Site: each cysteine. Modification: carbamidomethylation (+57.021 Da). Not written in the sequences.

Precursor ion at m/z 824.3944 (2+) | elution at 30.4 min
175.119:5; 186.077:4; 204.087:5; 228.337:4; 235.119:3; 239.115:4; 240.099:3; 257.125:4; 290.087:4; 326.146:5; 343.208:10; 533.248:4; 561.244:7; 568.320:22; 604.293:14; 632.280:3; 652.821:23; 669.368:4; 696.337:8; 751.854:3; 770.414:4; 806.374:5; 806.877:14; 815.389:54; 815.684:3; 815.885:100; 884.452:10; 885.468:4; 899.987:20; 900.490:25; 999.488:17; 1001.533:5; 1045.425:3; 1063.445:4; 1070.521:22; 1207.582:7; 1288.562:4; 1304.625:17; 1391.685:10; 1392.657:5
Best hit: QQSPHADNTTPGAPAR
Confidence in the match: secure
PTMs: none; Theoretical neutral mass: 1646.7761 Da; Precursor mass error: -1.1 ppm; Taxon: Mus musculus; Precursor neutral mass: 1646.774 Da; Stretches of unproven order: P11-A13, P14-A15
Peaks accounted for: y1 (175.119), internal PH (235.119), b2-H2O (239.115), b2-NH3 (240.099), b2 (257.125), b3-H2O (326.146), y3 (343.208), b5-NH3 (561.244), y6 (568.320), y12²⁺ (604.293), b6-NH3 (632.280), y13²⁺ (652.821), y7 (669.368), y14²⁺ (696.337), y15-NH3²⁺ (751.854), y8 (770.414), parent-H2O²⁺ (815.389), parent-NH3²⁺ (815.885), y9 (884.452), y10 (999.488), b10-NH3 (1063.445), y11 (1070.521), y12 (1207.582), b13-NH3 (1288.562), y13 (1304.625), y14 (1391.685)

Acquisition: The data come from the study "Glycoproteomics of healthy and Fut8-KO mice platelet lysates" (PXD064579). Material from Mus musculus was analysed. The sample: material: platelet lysate; extract: HILIC glycopeptide enrichment of tryptic peptides. Enzyme used for proteolysis: trypsin. Acquisition: HCD on Orbitrap Exploris 480.